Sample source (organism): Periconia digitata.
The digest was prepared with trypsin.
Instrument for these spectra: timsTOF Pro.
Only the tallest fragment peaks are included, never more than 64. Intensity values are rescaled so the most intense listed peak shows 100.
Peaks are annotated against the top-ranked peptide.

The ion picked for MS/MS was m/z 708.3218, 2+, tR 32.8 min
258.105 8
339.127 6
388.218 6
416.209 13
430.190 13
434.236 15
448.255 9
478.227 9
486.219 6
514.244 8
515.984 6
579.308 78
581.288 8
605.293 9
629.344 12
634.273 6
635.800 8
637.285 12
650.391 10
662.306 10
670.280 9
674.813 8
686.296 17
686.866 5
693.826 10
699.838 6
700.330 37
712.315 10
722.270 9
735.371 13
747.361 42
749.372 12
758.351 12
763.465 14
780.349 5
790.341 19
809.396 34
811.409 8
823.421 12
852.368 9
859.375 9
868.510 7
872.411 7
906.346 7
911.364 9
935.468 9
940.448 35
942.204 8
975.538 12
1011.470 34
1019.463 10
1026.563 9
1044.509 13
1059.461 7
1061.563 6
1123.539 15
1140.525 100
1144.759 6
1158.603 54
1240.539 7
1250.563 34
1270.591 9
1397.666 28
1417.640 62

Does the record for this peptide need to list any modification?
No modifications to list.

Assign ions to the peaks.
581.288: y5; 809.396: y7; 940.448: y8; 1011.470: y9; 1140.525: y10; 722.270: b6; 416.209: y4-H2O; 1250.563: y11-H2O

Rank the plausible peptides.
FQEAMDLFTDAK - near certain

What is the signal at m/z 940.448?
The ion at m/z 940.448 is y8, corresponding to the last 8 residues (MDLFTDAK), charge 1+.

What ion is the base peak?
m/z 1140.525, ion y10, the last 10 residues (EAMDLFTDAK), charge 1+.